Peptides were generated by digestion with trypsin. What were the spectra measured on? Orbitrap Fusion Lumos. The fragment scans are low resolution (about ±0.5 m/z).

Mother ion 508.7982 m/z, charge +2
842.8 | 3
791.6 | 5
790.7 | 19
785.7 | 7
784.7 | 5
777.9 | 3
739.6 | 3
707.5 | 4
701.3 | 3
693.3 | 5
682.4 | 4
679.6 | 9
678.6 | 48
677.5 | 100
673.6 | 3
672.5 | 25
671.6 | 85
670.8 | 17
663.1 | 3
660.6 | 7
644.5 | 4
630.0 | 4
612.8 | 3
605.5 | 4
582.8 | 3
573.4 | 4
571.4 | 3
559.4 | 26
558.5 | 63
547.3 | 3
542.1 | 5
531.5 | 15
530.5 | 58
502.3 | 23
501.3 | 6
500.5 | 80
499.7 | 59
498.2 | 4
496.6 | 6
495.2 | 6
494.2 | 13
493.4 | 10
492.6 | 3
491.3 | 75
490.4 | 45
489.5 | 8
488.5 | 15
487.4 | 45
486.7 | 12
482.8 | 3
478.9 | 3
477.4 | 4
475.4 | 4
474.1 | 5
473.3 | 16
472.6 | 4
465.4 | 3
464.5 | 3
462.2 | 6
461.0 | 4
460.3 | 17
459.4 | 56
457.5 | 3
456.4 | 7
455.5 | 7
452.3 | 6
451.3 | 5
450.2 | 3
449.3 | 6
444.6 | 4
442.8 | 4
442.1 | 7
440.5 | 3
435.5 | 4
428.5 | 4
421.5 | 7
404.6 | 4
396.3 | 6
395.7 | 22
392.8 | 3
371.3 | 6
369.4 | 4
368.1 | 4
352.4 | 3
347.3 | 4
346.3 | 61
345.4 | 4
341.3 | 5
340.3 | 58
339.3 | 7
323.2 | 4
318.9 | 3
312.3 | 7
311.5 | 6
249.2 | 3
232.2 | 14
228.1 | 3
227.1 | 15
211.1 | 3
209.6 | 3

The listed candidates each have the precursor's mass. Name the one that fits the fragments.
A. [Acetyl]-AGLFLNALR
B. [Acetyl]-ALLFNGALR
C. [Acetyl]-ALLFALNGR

Best fit: C
For the b and y ions, the match counts are 3 for A, 10 for B and 16 for C.

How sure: confident
Annotation: 232.2: y2, 346.3: y3, 459.4: y4, 530.5: y5, 677.5: y6, 790.7: y7, 227.1: b2, 340.3: b3, 487.4: b4, 558.5: b5, 671.6: b6, 785.7: b7, 499.7: parent-H2O(2+), 460.3: y4 M+1, 488.5: b4 M+1, 531.5: y5 M+1, 559.4: b5 M+1, 672.5: b6 M+1, 678.6: y6 M+1, 791.6: y7 M+1